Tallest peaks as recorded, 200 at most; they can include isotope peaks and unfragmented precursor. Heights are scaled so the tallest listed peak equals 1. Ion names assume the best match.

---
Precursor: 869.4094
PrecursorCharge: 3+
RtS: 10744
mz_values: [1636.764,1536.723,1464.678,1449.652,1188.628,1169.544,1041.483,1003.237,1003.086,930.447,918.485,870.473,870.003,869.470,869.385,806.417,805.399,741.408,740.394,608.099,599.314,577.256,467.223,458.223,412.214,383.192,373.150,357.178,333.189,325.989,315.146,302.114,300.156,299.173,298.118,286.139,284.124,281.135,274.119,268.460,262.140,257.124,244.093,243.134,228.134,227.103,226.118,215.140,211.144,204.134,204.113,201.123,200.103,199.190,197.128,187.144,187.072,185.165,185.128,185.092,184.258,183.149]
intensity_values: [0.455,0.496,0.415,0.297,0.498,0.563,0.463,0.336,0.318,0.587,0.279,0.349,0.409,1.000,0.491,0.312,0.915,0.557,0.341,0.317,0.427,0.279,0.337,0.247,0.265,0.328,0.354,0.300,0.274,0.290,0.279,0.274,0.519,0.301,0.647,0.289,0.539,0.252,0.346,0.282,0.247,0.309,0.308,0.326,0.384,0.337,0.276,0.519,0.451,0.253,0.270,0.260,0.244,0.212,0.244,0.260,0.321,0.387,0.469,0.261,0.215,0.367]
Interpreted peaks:
| m/z | ion |
|---|---|
| 930.45 | y8 |
| 1169.54 | y10-17 |
| 300.16 | int(LDA) |
| 1041.48 | y9-17 |
| 1636.76 | y14 |
| 599.31 | y5 |
| 1464.68 | y12 |
| 373.15 | b3 |
| 467.22 | int(ESHL) |
| 187.07 | b2 |
| 299.17 | int(QGL) |
| 357.18 | int(GLDA) |
| 286.14 | int(GLD) |
| 262.14 | y2 |
Matches:
- ADWQGLDALTAFMQQTTESHLDK (prob. 0.90)
Matched intensity: 24%
Bonds covered: 7 of 22
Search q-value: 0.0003
Protein's organism: Chlorobaculum tepidum
Neutral mass: 2605.206 Da
Order not fixed by the main ion series: A1-D2, Q4-L9, T10-A11, F12-Q15, T16-E18, S19-L21, D22-K23

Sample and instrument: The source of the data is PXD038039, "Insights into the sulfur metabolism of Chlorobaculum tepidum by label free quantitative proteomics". The sample was taken from Chlorobaculum tepidum TLS. Recorded for this sample: material: whole cell lysate; time: 20 hours post incubation. Cleaved with trypsin. The fragments were produced by HCD.